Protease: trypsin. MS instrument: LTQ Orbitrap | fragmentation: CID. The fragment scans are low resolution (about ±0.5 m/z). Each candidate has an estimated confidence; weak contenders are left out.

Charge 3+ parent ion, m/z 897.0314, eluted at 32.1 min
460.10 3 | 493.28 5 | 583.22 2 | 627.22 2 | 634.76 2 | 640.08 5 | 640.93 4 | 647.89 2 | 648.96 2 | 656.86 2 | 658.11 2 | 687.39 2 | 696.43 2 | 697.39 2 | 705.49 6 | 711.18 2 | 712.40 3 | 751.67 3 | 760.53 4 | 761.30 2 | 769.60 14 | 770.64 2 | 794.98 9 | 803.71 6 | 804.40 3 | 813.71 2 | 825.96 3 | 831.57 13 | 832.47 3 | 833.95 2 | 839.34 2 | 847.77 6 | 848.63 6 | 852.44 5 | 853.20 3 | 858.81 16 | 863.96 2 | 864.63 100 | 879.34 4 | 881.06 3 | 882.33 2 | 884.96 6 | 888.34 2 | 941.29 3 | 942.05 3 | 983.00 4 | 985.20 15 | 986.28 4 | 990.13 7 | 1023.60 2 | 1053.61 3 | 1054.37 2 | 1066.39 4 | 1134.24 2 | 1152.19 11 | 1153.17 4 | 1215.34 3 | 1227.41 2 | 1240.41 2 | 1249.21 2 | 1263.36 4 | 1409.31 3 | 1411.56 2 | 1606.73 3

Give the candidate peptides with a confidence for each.
MQSAGHVPSASGDAIQS[Phospho]PGGM[Oxidation]S[Phospho]PTSR, good, 90%

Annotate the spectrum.
460.10 y4, 888.34 y8, 985.20 y9, 493.28 y9++, 1152.19 y10, 1215.34 y24++, 711.18 b7, 705.49 b15++, 1134.24 y10-H2O, 1263.36 y11-NH3, 1606.73 b17-H3PO4, 803.71 b17-H3PO4++, 852.44 b18-H3PO4++, 881.06 b19-H3PO4++, 983.00 b21-H3PO4++, 1066.39 b22-H3PO4++, 769.60 b16++ or y15-H3PO4++, 864.63 prec-H3PO4+++, 986.28 y9 isotope, 1153.17 y10 isotope

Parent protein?
SUMO-interacting motif-containing protein 1 (Simc1, E9Q6E9), residues 577 to 602.

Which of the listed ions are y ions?
y4, y8, y9, y10 and y24.

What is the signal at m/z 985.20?
m/z 985.20 is labelled y9, which refers to the last 9 residues (PGGMSPTSR), charge 1+.

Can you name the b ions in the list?
b7 and b15.